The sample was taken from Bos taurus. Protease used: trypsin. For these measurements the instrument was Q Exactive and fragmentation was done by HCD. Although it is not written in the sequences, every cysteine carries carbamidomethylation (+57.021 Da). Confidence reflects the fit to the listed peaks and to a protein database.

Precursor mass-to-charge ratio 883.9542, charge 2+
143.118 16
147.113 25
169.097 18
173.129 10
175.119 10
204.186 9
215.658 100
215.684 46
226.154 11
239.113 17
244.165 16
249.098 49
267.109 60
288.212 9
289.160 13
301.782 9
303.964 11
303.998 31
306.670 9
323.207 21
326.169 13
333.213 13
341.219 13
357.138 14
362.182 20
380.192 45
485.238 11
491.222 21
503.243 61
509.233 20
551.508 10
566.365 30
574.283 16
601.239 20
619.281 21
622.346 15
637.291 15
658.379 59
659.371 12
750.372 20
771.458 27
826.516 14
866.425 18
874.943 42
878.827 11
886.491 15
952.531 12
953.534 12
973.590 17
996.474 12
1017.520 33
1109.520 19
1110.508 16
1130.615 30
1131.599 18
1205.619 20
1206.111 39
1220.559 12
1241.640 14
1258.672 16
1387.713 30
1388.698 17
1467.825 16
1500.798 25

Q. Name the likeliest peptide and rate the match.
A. EHLEQLMDLPLDSVK [secure, 99%]

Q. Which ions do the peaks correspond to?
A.
ion	m/z
y1	147.113
a2	239.113
b2-H2O	249.098
b2	267.109
internal DLP	326.169
y3	333.213
b3-H2O	362.182
b3	380.192
b4-H2O	491.222
b4	509.233
b5-H2O	619.281
b5	637.291
y6	658.379
b6	750.372
y7	771.458
precursor-H2O++	874.943
y8	886.491
y9	1017.520
b9	1109.520
y10	1130.615
y11-NH3	1241.640
y11	1258.672
y12	1387.713
y13	1500.798